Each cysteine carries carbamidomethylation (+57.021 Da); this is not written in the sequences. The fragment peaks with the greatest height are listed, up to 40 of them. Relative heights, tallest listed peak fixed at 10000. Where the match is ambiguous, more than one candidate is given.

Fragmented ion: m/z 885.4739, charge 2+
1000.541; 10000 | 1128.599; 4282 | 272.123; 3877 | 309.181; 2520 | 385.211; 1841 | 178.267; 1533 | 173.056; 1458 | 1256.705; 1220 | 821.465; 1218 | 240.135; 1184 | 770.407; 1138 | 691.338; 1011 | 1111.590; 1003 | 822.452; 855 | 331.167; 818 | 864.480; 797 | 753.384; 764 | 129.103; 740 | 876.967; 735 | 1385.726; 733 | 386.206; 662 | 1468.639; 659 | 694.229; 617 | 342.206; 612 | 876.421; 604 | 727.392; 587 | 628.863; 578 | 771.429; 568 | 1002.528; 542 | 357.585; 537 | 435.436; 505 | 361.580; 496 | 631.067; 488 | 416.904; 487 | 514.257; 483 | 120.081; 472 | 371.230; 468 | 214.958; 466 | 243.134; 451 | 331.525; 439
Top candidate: (carb)-EVLEKQPVLSQTEAR (90%)
Modifications: carbamylation on the N-terminus
Monoisotopic mass: 1768.9319 Da
Share of listed intensity explained: 65%
Cleavages seen: 7 of 14
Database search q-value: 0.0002
Source protein: Proteasome subunit beta type-4 (Psmb4, P99026)
Species: Mus musculus
Labelled peaks: b1 at 173.056 | int. LE at 243.134 | b2 at 272.123 | int. VLE at 342.206 | int. LEK at 371.230 | b3 at 385.211 | int. EKQ at 386.206 | b4 at 514.257 | y11^2 at 628.863 | y6 at 691.338 | b6-NH3 at 753.384 | b6 at 770.407 | parent-NH3^2 at 876.967 | y9 at 1000.541 | y10-NH3 at 1111.590 | y10 at 1128.599 | y11 at 1256.705 | y12 at 1385.726

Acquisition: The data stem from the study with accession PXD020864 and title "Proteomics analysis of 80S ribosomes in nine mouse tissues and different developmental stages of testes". Species sampled: Mus musculus. Recorded for this sample: material: liver; time: adult; extract: 80S ribosome (monosome) proteins. Digestion: trypsin. These are HCD spectra acquired on Orbitrap Fusion Lumos.